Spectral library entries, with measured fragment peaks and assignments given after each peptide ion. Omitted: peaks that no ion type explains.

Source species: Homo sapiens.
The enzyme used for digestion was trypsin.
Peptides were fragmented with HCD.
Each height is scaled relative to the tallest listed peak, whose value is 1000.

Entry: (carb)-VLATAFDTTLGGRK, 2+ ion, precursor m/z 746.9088
115.086 (241) [a1] 120.081 (215) [imm F] 129.102 (155) [y1-18]
130.086 (58) [y1-17] 143.081 (492) [b1] 143.117 (64) [int. LG-28]
147.112 (148) [y1] 171.112 (129) [int. LG] 173.092 (71) [int. AT]
185.129 (61) [int. LA] 256.165 (1000) [b2] 268.164 (77) [int. LAT-18]
286.176 (89) [int. LAT] 327.202 (496) [b3] 410.239 (331) [b4-18]
417.255 (142) [y4] 428.250 (149) [b4] 481.276 (357) [b5-18]
497.768 (64) [y9^2+] 499.288 (62) [b5] 533.287 (107) [y10^2+]
583.810 (226) [y11^2+] 610.324 (68) [y12-18^2+] 619.327 (317) [y12^2+]
631.391 (89) [y6] 666.866 (89) [y13-18^2+] 675.870 (448) [y13^2+]
732.435 (344) [y7] 737.903 (168) [prec-18^2+] 738.402 (194) [prec-18^2+ isotope]
847.461 (310) [y8] 994.529 (572) [y9] 1065.569 (472) [y10]
1166.613 (504) [y11] 1237.650 (316) [y12] 1350.728 (58) [y13]
Conf.: almost certain, 99%

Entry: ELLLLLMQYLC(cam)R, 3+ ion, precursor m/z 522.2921
133.043 (72) [imm C(cam)] 136.076 (494) [imm Y] 158.092 (130) [y1-17]
175.119 (575) [y1] 199.180 (649) [int. LL-28] 215.139 (494) [a2]
225.122 (115) [b2-18] 227.175 (723) [int. LL] 243.134 (523) [b2]
246.125 (117) [int. LC(cam)-28] 249.159 (57) [int. YL-28] 260.106 (170) [int. MQ]
274.121 (66) [int. LC(cam)] 277.153 (54) [int. YL] 318.123 (361) [y2-17]
335.149 (364) [y2] 338.207 (289) [b3-18] 340.258 (215) [int. LLL]
356.218 (551) [b3] 405.212 (60) [int. QYL] 431.207 (137) [y3-17]
441.307 (59) [a4] 448.233 (508) [y3] 451.292 (321) [b4-18]
469.301 (343) [b4] 564.373 (104) [b5-18] 582.385 (137) [b5]
611.296 (1000) [y4] 722.331 (343) [y5-17] 739.355 (551) [y5]
870.399 (370) [y6] 983.488 (144) [y7] 1096.554 (53) [y8]
Conf.: almost certain, 99%